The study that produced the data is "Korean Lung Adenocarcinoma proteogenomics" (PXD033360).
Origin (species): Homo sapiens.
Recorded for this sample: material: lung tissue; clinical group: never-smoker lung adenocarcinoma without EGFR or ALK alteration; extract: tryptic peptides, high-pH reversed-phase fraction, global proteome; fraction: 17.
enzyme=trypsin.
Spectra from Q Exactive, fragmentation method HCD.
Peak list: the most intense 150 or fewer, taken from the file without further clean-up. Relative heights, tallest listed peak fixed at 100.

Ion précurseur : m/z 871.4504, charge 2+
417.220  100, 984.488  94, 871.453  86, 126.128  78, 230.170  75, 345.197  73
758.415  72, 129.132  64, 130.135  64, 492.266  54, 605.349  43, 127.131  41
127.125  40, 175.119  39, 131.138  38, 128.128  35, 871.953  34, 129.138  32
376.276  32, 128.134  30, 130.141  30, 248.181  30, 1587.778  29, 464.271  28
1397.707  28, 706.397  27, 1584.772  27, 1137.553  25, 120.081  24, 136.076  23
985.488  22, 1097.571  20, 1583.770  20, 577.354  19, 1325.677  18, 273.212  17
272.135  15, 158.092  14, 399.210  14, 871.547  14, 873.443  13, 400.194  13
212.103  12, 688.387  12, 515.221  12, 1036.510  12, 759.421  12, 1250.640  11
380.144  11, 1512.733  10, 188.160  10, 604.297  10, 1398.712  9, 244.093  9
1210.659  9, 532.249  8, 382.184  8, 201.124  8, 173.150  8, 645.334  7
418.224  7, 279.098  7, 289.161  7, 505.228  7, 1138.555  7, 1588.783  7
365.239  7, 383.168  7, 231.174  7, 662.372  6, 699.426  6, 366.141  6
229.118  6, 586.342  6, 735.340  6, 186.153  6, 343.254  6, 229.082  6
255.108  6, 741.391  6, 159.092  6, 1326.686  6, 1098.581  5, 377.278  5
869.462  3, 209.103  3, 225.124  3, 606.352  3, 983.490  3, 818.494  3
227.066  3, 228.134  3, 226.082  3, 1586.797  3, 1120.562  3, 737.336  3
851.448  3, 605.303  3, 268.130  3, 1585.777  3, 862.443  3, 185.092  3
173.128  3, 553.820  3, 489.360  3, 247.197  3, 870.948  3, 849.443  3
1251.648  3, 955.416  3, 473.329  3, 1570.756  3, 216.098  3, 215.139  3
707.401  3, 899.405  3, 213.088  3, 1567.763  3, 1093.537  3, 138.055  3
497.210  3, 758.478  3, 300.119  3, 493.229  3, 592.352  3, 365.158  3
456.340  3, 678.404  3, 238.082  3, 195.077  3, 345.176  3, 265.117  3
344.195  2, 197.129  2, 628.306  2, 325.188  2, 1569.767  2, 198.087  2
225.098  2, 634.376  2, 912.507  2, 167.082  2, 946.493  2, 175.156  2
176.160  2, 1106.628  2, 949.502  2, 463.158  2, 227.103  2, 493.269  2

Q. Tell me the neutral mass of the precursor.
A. 1740.886 Da, i.e. (m/z − 1.00728) × 2.

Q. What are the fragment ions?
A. 175.119 y1 +R, 289.161 y2 +N, 417.220 y3 +Q, 532.249 y4 +D, 645.334 y5 +L, 758.415 y6 +I, 873.443 y7 +D, 1036.510 y8 +Y, 1137.553 y9 +T, 1250.640 y10 +L, 1397.707 y11 +F, 345.197 b1 +[+229.1629]-D, 492.266 b2 +F, 605.349 b3 +L, 706.397 b4 +T, 869.462 b5 +Y, 984.488 b6 +D, 1097.571 b7 +I, 1210.659 b8 +L, 1325.677 b9 +D, 158.092 y1-NH3, 272.135 y2-NH3, 399.210 y3-H2O, 400.194 y3-NH3, 515.221 y4-NH3, 628.306 y5-NH3, 741.391 y6-NH3, 688.387 b4-H2O, 851.448 b5-H2O, 464.271 a2, 577.354 a3, 678.404 a4, 862.443 precursor-H2O++, 871.453 precursor++, 197.129 int LT-H2O, 201.124 int DI-CO, 215.139 int LT, 216.098 int DQ-CO, 229.118 int DI, 244.093 int DQ, 265.117 int TY, 279.098 int YD, 380.144 int TYD, 493.229 int LTYD, 120.081 imm(F), 136.076 imm(Y), 230.170 cleaved tag, 126.128 reporter, 127.125 reporter, 127.131 reporter, 128.128 reporter, 128.134 reporter, 129.132 reporter, 129.138 reporter, 130.135 reporter, 130.141 reporter, 131.138 reporter, 231.174 cleaved tag iso1, 418.224 y3 iso1, 493.269 b2 iso1, 606.352 b3 iso1, 707.401 b4 iso1, 759.421 y6 iso1, 871.953 precursor++ iso1, 985.488 b6 iso1, 1098.581 b7 iso1, 1138.555 y9 iso1, 1251.648 y10 iso1, 1326.686 b9 iso1, 1398.712 y11 iso1

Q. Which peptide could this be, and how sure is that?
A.
1. [+229.1629]-DFLTYDILDQNR	99%

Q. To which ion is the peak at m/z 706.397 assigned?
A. m/z 706.397 is assigned as b4, that is, the first 4 residues (DFLT), charge 1+.